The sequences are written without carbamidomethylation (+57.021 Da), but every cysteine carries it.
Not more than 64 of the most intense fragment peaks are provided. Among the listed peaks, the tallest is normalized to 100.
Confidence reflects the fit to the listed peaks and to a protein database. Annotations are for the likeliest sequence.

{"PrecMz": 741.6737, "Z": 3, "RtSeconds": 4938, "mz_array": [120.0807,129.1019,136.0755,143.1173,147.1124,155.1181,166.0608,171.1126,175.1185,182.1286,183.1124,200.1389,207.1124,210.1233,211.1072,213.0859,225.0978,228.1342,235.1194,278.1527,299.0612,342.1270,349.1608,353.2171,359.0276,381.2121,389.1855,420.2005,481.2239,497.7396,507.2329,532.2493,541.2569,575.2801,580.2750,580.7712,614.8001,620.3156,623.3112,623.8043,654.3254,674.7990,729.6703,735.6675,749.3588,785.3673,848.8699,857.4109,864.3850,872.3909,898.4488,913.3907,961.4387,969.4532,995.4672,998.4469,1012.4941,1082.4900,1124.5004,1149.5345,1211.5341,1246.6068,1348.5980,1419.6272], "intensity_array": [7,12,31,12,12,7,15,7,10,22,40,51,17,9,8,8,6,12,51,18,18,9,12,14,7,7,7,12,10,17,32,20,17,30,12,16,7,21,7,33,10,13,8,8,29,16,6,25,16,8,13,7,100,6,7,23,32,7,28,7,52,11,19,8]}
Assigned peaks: none
Top hit: unassigned
Measured neutral mass: 2221.999 Da

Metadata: Digested with trypsin. For these measurements the instrument was Q Exactive and fragmentation was done by HCD.